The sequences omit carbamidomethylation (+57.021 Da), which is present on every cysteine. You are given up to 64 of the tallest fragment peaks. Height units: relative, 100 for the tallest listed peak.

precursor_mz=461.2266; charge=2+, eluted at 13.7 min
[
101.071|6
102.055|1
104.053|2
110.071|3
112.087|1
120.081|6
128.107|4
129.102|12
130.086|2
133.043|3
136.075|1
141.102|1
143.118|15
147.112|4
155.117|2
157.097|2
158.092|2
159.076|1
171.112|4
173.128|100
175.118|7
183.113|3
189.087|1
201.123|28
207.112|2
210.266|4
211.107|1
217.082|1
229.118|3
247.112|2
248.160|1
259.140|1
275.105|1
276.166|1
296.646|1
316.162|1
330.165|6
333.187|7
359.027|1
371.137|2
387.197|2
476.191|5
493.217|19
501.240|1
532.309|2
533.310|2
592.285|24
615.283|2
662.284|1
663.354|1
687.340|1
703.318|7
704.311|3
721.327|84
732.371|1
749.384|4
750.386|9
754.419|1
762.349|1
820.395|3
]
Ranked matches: {"TVEVCGTR": 0.99}
Chemical formula: C36H64N12O14S | Calculated monoisotopic mass: 920.4386 Da | Error: +0.1 ppm | Share of listed intensity explained: 75% | Bonds covered: 7 of 7 | Source protein: Spectrin beta chain (LOC116290061, A0A6P8HCV3) | Position in protein: 319-326 | Precursor neutral mass: 920.439 Da
Interpreted peaks:
* 102.055 = Imm-E
* 112.087 = Imm-R-NH3
* 133.043 = Imm-C(cam)
* 158.092 = y(1)-NH3
* 159.076 = internal-GT
* 173.128 = a(2)
* 175.118 = y(1)
* 183.113 = b(2)-H2O
* 201.123 = b(2)
* 211.107 = internal-VE-H2O
* 229.118 = internal-VE
* 247.112 = y(4) 2+
* 259.140 = y(2)-NH3
* 276.166 = y(2)
* 296.646 = y(5) 2+
* 316.162 = y(3)-NH3
* 330.165 = b(3)
* 333.187 = y(3)
* 476.191 = y(4)-NH3
* 493.217 = y(4)
* 592.285 = y(5)
* 703.318 = y(6)-H2O
* 721.327 = y(6)
* 820.395 = y(7)

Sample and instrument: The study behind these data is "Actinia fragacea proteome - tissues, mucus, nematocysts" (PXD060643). The sample comes from Actinia fragacea. The sample: material: nematocysts; extract: SDT buffer protein extract, trypsin digest. Digested with trypsin. The spectra were recorded on Q Exactive HF.